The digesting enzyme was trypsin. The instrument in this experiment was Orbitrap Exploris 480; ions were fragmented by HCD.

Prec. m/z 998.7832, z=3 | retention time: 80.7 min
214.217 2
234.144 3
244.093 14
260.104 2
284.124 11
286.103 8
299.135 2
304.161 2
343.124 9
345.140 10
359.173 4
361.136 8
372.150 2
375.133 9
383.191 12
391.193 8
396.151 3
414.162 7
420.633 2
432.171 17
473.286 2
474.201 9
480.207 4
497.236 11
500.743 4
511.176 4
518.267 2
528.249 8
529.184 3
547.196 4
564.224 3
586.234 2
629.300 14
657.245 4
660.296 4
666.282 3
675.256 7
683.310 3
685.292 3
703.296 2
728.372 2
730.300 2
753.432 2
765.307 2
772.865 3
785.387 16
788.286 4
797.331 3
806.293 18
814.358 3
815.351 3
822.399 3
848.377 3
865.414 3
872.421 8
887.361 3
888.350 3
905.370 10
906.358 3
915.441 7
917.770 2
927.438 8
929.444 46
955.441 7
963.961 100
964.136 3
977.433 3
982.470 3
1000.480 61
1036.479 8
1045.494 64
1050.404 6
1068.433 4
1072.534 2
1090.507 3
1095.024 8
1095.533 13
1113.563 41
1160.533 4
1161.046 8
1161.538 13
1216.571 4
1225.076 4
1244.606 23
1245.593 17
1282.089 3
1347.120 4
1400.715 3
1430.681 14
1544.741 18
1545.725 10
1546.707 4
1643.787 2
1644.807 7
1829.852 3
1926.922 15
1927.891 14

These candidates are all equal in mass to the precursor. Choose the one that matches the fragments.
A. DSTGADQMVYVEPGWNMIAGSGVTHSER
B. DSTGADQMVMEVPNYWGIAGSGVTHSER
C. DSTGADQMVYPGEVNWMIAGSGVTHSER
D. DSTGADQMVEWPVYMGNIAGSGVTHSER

Which one? C, DSTGADQMVYPGEVNWMIAGSGVTHSER. b and y ions that find a matching peak: 27 for A, 22 for B, 32 for C and 21 for D.

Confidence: near certain
Peak annotations: 244.093 -> int DQ, 260.104 -> int QM, 284.124 -> int PGE, 286.103 -> b3-H2O, 304.161 -> y2, 343.124 -> b4-H2O, 345.140 -> int TGAD, 359.173 -> int QMV, 361.136 -> b4, 372.150 -> int GADQ, 375.133 -> int DQM, 383.191 -> int PGEV, 391.193 -> y3, 414.162 -> b5-H2O, 432.171 -> b5, 474.201 -> int DQMV, 497.236 -> int PGEVN, 500.743 -> y10^2, 528.249 -> y4, 529.184 -> b6-H2O, 547.196 -> b6, 629.300 -> y5, 657.245 -> b7-H2O, 675.256 -> b7, 683.310 -> int PGEVNW, 728.372 -> y6, 772.865 -> y14^2, 785.387 -> y7, 788.286 -> b8-H2O, 806.293 -> b8, 822.399 -> y15^2, 872.421 -> y8, 887.361 -> b9-H2O, 888.350 -> b9-NH3, 905.370 -> b9, 915.441 -> y17^2, 929.444 -> y9, 955.441 -> y18-NH3^2, 963.961 -> y18^2, 982.470 -> y10-H2O, 1000.480 -> y10, 1036.479 -> y19-H2O^2, 1045.494 -> y19^2, 1050.404 -> b10-H2O, 1068.433 -> b10, 1095.024 -> y20^2, 1095.533 -> y20^2 isotope, 1113.563 -> y11, 1160.533 -> y21^2, 1244.606 -> y12, 1282.089 -> y23^2, 1430.681 -> y13, 1544.741 -> y14, 1643.787 -> y15, 1829.852 -> y17, 1926.922 -> y18